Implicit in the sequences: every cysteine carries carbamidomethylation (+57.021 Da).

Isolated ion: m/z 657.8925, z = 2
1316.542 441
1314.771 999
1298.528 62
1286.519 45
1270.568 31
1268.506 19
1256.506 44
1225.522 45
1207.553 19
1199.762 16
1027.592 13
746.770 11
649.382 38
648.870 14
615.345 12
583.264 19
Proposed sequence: DRKTPVAVSTIK, possible, 60%
Fragment annotation:
1316.542 441 = ?
1314.771 999 = prec
1298.528 62 = ?
1286.519 45 = ?
1270.568 31 = ?
1268.506 19 = ?
1256.506 44 = ?
1225.522 45 = ?
1207.553 19 = ?
1199.762 16 = y11
1027.592 13 = ?
746.770 11 = ?
649.382 38 = prec-NH3++
648.870 14 = ?
615.345 12 = ?
583.264 19 = ?

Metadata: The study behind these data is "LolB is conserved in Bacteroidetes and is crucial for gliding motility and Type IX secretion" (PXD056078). The sample under study is from Flavobacterium johnsoniae. Enzymatic digestion was performed using trypsin. The spectra were recorded on timsTOF Pro.